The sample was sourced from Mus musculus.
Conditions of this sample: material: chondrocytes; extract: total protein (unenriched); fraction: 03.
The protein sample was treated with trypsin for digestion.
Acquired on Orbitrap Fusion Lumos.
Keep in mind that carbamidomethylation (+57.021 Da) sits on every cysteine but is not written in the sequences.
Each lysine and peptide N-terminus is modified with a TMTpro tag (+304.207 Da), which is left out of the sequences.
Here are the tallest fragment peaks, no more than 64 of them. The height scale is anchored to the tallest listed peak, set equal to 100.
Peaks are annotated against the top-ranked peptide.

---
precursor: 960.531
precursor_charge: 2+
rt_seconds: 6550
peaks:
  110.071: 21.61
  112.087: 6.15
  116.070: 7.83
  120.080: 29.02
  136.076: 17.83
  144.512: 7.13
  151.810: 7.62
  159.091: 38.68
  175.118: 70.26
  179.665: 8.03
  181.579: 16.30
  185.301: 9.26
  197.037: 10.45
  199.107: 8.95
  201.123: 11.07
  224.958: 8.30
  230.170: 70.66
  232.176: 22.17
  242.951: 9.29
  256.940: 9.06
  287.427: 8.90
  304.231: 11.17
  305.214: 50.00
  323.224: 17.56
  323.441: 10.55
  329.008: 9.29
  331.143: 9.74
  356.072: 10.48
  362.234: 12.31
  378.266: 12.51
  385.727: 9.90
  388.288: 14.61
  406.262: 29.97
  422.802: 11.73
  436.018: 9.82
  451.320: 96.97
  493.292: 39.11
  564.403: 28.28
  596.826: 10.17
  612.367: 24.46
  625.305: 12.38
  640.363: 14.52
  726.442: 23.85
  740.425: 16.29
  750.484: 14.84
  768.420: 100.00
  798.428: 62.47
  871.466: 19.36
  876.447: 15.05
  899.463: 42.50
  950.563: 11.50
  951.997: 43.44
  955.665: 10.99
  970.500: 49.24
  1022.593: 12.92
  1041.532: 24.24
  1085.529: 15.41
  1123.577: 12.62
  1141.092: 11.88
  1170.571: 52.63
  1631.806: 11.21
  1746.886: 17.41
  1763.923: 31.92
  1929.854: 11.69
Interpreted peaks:
- 451.320: y1
- 564.403: y2
- 750.484: y3
- 950.563: y5
- 406.262: b1
- 493.292: b2
- 640.363: b3
- 768.420: b4
- 899.463: b5
- 970.500: b6
- 1041.532: b7
- 1170.571: b8
- 378.266: a1
- 612.367: a3
- 740.425: a4
- 871.466: a5
- 331.143: internal QMA
- 120.080: Imm-F
- 159.091: Imm-W
- 305.214: whole tag
Best candidate: TSFQMAAEWLK
Conf.: 0.99
Theoretical neutral mass: 1919.0472 Da
Backbone bonds with an ion: 10 of 10
Source protein: Exportin-5 (Xpo5, Q924C1)
Residues: 457-467
Precursor neutral mass: 1919.047 Da
Order taken from the database: none